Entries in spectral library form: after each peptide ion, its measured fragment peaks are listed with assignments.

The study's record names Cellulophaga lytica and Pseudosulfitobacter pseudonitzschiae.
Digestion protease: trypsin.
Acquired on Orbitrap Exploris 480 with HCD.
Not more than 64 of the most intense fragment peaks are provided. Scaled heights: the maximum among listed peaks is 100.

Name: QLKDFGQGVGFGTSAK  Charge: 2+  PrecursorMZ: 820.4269
[120.081,2.7] "imm F"
[129.102,29.2] "y1-H2O"
[130.086,2.8] "y1-NH3"
[136.076,4.6]
[147.113,7.0] "y1"
[196.145,5.7]
[197.128,5.2]
[214.155,14.9] "a2"
[218.150,5.5] "y2"
[224.139,8.1] "b2-H2O"
[234.124,5.2]
[242.150,5.1] "b2"
[262.119,6.0]
[305.182,7.8] "y3"
[352.236,4.8] "b3-H2O"
[406.230,4.5] "y4"
[425.181,10.7]
[449.252,2.4]
[450.236,3.6]
[463.251,13.4] "y5"
[467.263,7.4] "b4-H2O"
[468.246,13.6] "b4-NH3"
[485.275,3.7] "b4"
[559.247,3.0]
[587.328,2.7]
[610.321,6.3] "y6"
[614.331,2.5] "b5-H2O"
[615.315,6.8] "b5-NH3"
[632.341,3.4] "b5"
[649.330,2.0] "y7-H2O"
[667.342,28.2] "y7"
[672.337,2.6] "b6-NH3"
[689.353,4.0]
[691.345,2.9] "y14-NH3 2+"
[699.855,29.8] "y14 2+"
[732.366,2.4]
[756.399,6.1] "y15 2+"
[766.408,5.9] "y8"
[793.906,2.1]
[799.416,3.1] "b7-H2O"
[800.399,3.4] "b7-NH3"
[802.415,10.0]
[802.910,13.5]
[811.421,84.3] "prec-H2O 2+"
[811.917,100.0] "prec-NH3 2+"
[823.432,24.5] "y9"
[934.469,3.6] "y10-NH3"
[951.488,5.2] "y10"
[955.501,4.1] "b9-H2O"
[956.488,3.4] "b9-NH3"
[973.505,3.4] "b9"
[1008.512,27.8] "y11"
[1016.533,2.4]
[1030.460,13.0]
[1117.491,16.9]
[1155.579,24.0] "y12"
[1179.588,2.5]
[1216.566,8.9]
[1252.596,3.2] "y13-H2O"
[1253.580,2.3] "y13-NH3"
[1270.606,31.0] "y13"
[1280.623,2.5]
[1379.624,4.2]
[1398.705,13.7] "y14"
Assignment confidence: near certain